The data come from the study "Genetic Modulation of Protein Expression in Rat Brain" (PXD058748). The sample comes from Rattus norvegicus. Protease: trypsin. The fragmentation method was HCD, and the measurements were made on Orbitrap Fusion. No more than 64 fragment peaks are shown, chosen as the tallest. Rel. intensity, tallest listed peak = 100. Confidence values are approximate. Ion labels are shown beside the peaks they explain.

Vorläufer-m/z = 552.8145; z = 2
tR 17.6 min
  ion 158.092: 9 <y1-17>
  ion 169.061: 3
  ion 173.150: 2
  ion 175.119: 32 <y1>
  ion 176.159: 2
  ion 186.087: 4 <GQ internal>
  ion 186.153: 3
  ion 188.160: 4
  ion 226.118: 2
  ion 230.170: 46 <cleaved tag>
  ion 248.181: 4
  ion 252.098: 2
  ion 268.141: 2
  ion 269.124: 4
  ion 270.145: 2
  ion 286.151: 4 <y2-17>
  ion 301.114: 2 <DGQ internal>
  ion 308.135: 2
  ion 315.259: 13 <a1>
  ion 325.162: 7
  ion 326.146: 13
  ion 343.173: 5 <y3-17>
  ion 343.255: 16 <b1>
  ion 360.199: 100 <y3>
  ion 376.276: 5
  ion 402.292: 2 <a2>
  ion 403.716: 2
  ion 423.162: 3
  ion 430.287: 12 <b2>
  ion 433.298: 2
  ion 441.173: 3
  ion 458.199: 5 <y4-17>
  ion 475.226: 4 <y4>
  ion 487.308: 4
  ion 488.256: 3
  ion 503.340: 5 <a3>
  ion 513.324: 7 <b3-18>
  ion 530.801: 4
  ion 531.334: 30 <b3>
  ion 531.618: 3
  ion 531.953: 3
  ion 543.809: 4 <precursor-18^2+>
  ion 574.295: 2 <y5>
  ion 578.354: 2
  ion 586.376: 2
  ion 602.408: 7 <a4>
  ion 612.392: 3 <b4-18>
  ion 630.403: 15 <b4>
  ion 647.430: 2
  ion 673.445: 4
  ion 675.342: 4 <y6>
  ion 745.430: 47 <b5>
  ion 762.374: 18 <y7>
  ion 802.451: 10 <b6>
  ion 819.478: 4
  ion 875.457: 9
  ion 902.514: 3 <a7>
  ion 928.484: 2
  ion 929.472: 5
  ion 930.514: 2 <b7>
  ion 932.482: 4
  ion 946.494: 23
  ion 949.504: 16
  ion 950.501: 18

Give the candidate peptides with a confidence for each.
[TMT6plex]-LSTVDGQR [high, 99%]